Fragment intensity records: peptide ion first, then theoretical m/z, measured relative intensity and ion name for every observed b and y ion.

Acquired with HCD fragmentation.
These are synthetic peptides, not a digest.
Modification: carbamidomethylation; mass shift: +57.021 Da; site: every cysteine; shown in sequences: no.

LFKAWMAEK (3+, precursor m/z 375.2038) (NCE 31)
147.113[38] = y1
261.160[4] = b2
276.155[14] = y2
347.193[55] = y3
432.226[19] = y7 2+
460.292[4] = b4
478.233[42] = y4
505.760[5] = y8 2+
664.312[30] = y5
735.349[100] = y6
863.444[12] = y7

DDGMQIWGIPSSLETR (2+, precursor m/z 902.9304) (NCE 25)
175.119[1] = y1
288.083[1] = b3
419.123[2] = b4
547.182[3] = b5
660.266[5] = b6
789.410[22] = y7
846.345[2] = b7
902.494[100] = y8
959.516[9] = y9
1016.451[5] = b9
1145.595[11] = y10
1258.679[3] = y11

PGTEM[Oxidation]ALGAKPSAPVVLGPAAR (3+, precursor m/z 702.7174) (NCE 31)
155.081[16] = b2
175.119[14] = y1
256.129[24] = b3
385.172[11] = b4
414.246[13] = y4
440.274[26] = y9 2+
471.267[62] = y5
532.207[9] = b5
535.271[10] = b11 2+
567.835[23] = y12 2+
578.787[4] = b12 2+
584.352[42] = y6
603.244[11] = b6
614.306[10] = b13 2+
631.883[5] = y13 2+
662.832[5] = b14 2+
683.420[42] = y7
695.912[9] = y15 2+
712.366[9] = b15 2+
716.328[22] = b7
752.454[8] = y16 2+
761.900[11] = b16 2+
773.350[5] = b8
782.488[11] = y8
787.972[7] = y17 2+
818.442[9] = b17 2+
844.387[32] = b9
879.541[100] = y9
950.578[13] = y10
972.482[19] = b10
1005.046[13] = y21 2+
1037.610[17] = y11
1134.663[42] = y12
1227.604[6] = b13

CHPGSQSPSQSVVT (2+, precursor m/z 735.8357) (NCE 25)
120.066[2] = y1
219.134[31] = y2
298.097[10] = b2
318.202[2] = y3
405.234[2] = y4
452.171[1] = b4
469.693[1] = b9 2+
533.293[2] = y5
533.722[15] = b10 2+
539.203[1] = b5
577.238[63] = b11 2+
626.772[100] = b12 2+
676.307[90] = b13 2+
717.378[9] = y7
754.294[16] = b7
804.410[2] = y8
938.378[4] = b9
1066.437[12] = b10
1153.469[9] = b11
1173.575[3] = y12
1252.537[29] = b12

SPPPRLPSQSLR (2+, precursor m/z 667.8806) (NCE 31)
175.119[100] = y1
185.092[51] = b2
282.145[14] = b3
288.203[11] = y2
527.312[8] = y9 2+
535.299[13] = b5
575.838[49] = y10 2+
624.365[41] = y11 2+
648.383[7] = b6
687.378[22] = y6
800.462[19] = y7
1053.616[10] = y9
1160.642[27] = b11

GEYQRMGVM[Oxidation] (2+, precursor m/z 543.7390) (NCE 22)
166.053[100] = y1
187.071[21] = b2
265.122[10] = y2
322.143[13] = y3
350.135[9] = b3
369.175[1] = y6 2+
411.682[1] = b7 2+
450.707[82] = y7 2+
453.184[16] = y4
461.216[5] = b8 2+
478.193[4] = b4
515.228[2] = y8 2+
609.285[30] = y5
634.294[16] = b5
737.343[33] = y6
765.335[18] = b6
822.356[9] = b7
900.407[38] = y7
921.425[91] = b8

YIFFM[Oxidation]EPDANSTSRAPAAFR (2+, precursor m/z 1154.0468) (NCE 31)
175.119[18] = y1
277.155[14] = b2
322.187[2] = y2
424.223[12] = b3
561.314[14] = y5
624.826[100] = y12 2+
632.352[12] = y6
730.866[45] = y14 2+
795.387[6] = y15 2+
847.370[3] = b6
942.439[3] = y17 2+
1059.449[2] = b8
1248.644[13] = y12

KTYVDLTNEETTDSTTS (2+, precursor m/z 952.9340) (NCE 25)
207.098[51] = y2
492.282[35] = b4
607.309[25] = b5
611.252[18] = y6
647.812[13] = b11 2+
712.300[13] = y7
720.393[54] = b6
755.849[47] = b13 2+
799.365[35] = b14 2+
821.440[45] = b7
841.342[20] = y8
900.413[100] = b16 2+
1064.526[28] = b9
1193.568[31] = b10
1294.616[20] = b11
1395.664[16] = b12

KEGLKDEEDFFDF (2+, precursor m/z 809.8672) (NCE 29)
166.086[21] = y1
258.145[7] = b2
281.113[48] = y2
315.166[2] = b3
428.182[12] = y3
428.250[12] = b4
465.232[5] = b8 2+
522.746[19] = b9 2+
556.345[14] = b5
575.250[3] = y4
596.280[47] = b10 2+
669.814[30] = b11 2+
671.372[8] = b6
727.328[100] = b12 2+
800.415[8] = b7
929.457[13] = b8
1044.484[22] = b9
1191.553[29] = b10
1338.621[12] = b11
1361.590[3] = y11
1453.648[2] = b12
1490.632[2] = y12

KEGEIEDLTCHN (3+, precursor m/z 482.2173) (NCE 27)
133.061[7] = y1
215.579[1] = y3 2+
258.145[4] = b2
266.103[16] = y4 2+
270.120[29] = y2
322.645[9] = y5 2+
343.671[6] = b6 2+
380.158[3] = y6 2+
401.185[8] = b7 2+
430.150[46] = y3
444.209[35] = b4
508.251[6] = b9 2+
531.198[100] = y4
557.293[67] = b5
644.282[21] = y5
656.796[3] = b11 2+
686.336[18] = b6
759.309[40] = y6
801.362[75] = b7
888.352[4] = y7
914.447[11] = b8

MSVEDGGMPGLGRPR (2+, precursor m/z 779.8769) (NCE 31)
175.119[5] = y1
219.080[6] = b2
272.172[10] = y2
318.148[2] = b3
376.730[11] = y7 2+
442.250[2] = y8 2+
447.191[1] = b4
470.761[2] = y9 2+
485.294[2] = y4
499.272[100] = y10 2+
556.785[10] = y11 2+
562.218[1] = b5
598.378[1] = y5
621.306[3] = y12 2+
655.400[2] = y6
670.841[5] = y13 2+
676.261[2] = b7
714.357[5] = y14 2+
752.453[18] = y7
940.515[2] = y9
997.536[5] = y10
1112.563[4] = y11
1241.606[2] = y12
1287.582[3] = b13
1384.635[1] = b14

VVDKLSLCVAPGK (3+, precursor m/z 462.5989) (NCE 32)
147.113[10] = y1
151.097[1] = y3 2+
186.616[1] = y4 2+
199.144[12] = b2
204.134[15] = y2
301.187[100] = y3
314.171[1] = b3
316.165[2] = y6 2+
372.224[34] = y4
458.252[1] = b8 2+
471.293[11] = y5
536.813[10] = y10 2+
543.305[2] = b10 2+
555.350[2] = b5
594.326[13] = y11 2+
631.323[16] = y6
642.382[7] = b6
643.860[7] = y12 2+
744.407[6] = y7
755.466[4] = b7
831.439[27] = y8
915.497[3] = b8
944.523[17] = y9
1014.565[1] = b9
1072.618[1] = y10
1187.645[1] = y11

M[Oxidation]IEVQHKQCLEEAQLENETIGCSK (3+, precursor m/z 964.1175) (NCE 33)
234.145[31] = y2
261.127[63] = b2
390.169[54] = b3
451.197[100] = y4
489.238[18] = b4
564.281[46] = y5
585.773[17] = b9 2+
665.329[47] = y6
771.358[18] = b12 2+
794.371[30] = y7
908.414[43] = y8
1037.457[65] = y9
1150.541[54] = y10
1349.637[24] = y12

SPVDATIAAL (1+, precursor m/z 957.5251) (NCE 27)
185.092[5] = b2
203.139[2] = y2
274.176[3] = y3
284.160[15] = b3
387.260[2] = y4
399.187[42] = b4
470.225[71] = b5
488.308[3] = y5
571.272[100] = b6
684.356[54] = b7
755.393[67] = b8
826.430[42] = b9